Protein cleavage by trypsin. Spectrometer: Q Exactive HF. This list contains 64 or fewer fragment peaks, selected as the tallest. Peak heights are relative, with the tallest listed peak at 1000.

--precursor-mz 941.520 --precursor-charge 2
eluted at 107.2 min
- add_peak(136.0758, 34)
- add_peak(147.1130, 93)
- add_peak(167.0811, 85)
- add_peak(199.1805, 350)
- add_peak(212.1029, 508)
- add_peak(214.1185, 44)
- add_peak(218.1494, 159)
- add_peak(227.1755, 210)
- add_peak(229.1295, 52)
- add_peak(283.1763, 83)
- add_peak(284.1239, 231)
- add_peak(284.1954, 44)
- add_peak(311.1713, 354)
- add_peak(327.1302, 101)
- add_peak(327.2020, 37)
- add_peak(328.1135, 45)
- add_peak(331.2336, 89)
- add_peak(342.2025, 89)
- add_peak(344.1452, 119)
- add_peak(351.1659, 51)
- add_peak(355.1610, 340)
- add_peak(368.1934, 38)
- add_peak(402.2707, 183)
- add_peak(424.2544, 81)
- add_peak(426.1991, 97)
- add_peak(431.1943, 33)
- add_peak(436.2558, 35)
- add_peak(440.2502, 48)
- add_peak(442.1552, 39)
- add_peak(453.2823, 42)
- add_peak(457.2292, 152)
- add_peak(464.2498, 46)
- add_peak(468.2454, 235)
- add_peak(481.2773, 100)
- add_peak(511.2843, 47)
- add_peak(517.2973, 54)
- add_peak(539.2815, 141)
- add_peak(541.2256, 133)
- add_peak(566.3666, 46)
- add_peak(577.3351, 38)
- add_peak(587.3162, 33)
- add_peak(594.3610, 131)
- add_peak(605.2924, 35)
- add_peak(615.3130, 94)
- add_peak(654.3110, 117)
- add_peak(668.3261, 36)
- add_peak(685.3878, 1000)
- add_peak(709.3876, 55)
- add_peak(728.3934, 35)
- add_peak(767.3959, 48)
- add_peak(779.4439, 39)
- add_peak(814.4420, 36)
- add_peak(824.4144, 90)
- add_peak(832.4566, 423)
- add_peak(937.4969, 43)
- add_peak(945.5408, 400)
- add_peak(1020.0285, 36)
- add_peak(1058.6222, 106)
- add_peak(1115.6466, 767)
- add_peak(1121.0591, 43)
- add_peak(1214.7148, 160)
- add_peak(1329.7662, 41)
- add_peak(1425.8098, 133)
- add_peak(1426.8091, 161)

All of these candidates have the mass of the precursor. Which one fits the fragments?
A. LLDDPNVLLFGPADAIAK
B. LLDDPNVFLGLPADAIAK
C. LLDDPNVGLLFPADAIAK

C
Compare the matched b and y ions: 14 for A, 14 for B and 19 for C.

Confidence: 0.99
Ions assigned: 685.39 y7, 1115.65 y11, 212.10 internal PN, 832.46 y8, 945.54 y9, 311.17 internal PNV, 199.18 a2, 355.16 internal PADA, 468.25 internal PADAI, 284.12 internal PAD, 227.18 b2, 402.27 y4, 1426.81 y14 13C, 1214.71 y12, 218.15 y2, 457.23 b4, 539.28 internal PADAIA, 1425.81 y14, 594.36 internal PNVGLL, 344.15 internal LDD, 1058.62 y10, 327.13 internal DPN, 481.28 internal PNVGL, 426.20 internal DPNV, 147.11 y1, 824.41 b8, 342.20 b3, 331.23 y3, 517.30 y5, 767.40 b7, 328.11 internal DDP, 284.20 internal GLL, 214.12 internal NV, 937.50 b9, 442.16 internal DDPN, 368.19 internal PNVG, 668.33 b6, 814.44 y8-H2O, 431.19 internal FPAD